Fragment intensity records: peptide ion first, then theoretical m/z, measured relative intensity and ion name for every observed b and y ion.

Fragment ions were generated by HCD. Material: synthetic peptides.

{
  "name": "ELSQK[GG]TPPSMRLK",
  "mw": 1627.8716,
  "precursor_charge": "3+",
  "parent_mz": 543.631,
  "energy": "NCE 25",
  "mz_array": [147.113, 243.134, 366.215, 414.742, 465.265, 547.338, 586.334, 634.370, 650.364, 693.880, 700.362, 731.423, 750.422, 801.410, 828.476, 929.524],
  "intensity_array": [4, 11, 8, 100, 9, 2, 14, 7, 7, 74, 5, 53, 3, 9, 53, 2],
  "annotation": ["y1", "b2", "y6²⁺", "y7²⁺", "y8²⁺", "y4", "y9²⁺", "y5", "y10²⁺", "y11²⁺", "b5", "y6", "y12²⁺", "b6", "y7", "y8"]
}

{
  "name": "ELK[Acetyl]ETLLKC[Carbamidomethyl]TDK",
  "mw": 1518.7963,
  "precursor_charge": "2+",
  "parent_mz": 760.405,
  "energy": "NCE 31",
  "mz_array": [147.113, 243.134, 262.140, 363.187, 413.239, 489.768, 523.218, 542.282, 554.289, 639.342, 643.330, 651.313, 695.884, 756.414, 764.397, 869.498, 877.481, 978.529, 1107.571, 1277.677, 1373.698],
  "intensity_array": [23, 10, 14, 21, 43, 3, 59, 13, 15, 100, 8, 60, 20, 5, 57, 3, 43, 88, 94, 39, 12],
  "annotation": ["y1", "b2", "y2", "y3", "b3", "y8²⁺", "y4", "b4", "y9²⁺", "y10²⁺", "b5", "y5", "y11²⁺", "b6", "y6", "b7", "y7", "y8", "y9", "y10", "b11"]
}

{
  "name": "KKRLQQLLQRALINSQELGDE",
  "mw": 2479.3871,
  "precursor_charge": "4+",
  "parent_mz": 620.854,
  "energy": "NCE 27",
  "mz_array": [129.102, 148.060, 263.087, 320.109, 433.193, 492.988, 504.837, 530.682, 568.697, 597.707, 640.394, 683.408, 721.102, 738.978, 740.110, 778.452, 795.520, 852.541, 896.057, 960.087, 1024.608],
  "intensity_array": [27, 100, 33, 22, 13, 4, 4, 4, 15, 20, 33, 91, 15, 9, 15, 27, 20, 11, 5, 13, 33],
  "annotation": ["b2²⁺", "y1", "y2", "y3", "y4", "b12³⁺", "b8²⁺", "b13³⁺", "b14³⁺", "b15³⁺", "b16³⁺", "b17³⁺", "b18³⁺", "b12²⁺", "b19³⁺", "b20³⁺", "b13²⁺", "b14²⁺", "b15²⁺", "b16²⁺", "b17²⁺"]
}

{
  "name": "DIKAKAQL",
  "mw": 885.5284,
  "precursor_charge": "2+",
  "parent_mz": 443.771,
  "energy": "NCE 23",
  "mz_array": [132.102, 229.118, 260.160, 329.716, 331.198, 357.213, 378.224, 386.258, 428.250, 459.293, 530.330, 556.345, 627.382, 658.425, 755.441],
  "intensity_array": [3, 15, 3, 58, 2, 2, 8, 100, 4, 5, 35, 2, 3, 43, 2],
  "annotation": ["y1", "b2", "y2", "y6²⁺", "y3", "b3", "b7²⁺", "y7²⁺", "b4", "y4", "y5", "b5", "b6", "y6", "b7"]
}

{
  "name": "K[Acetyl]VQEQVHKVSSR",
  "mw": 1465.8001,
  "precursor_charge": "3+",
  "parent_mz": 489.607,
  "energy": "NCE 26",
  "mz_array": [270.181, 288.677, 349.183, 357.206, 398.240, 406.741, 446.238, 448.251, 470.770, 510.285, 527.282, 535.291, 559.819, 576.346, 599.320, 648.855, 655.341, 713.405, 754.409, 812.474, 940.532],
  "intensity_array": [21, 2, 4, 6, 4, 3, 2, 7, 6, 2, 2, 19, 1, 8, 100, 32, 2, 5, 2, 2, 1],
  "annotation": ["b2", "y5²⁺", "y3", "y6²⁺", "b3", "y7²⁺", "b7²⁺", "y4", "y8²⁺", "b8²⁺", "b4", "y9²⁺", "b9²⁺", "y5", "y10²⁺", "y11²⁺", "b5", "y6", "b6", "y7", "y8"]
}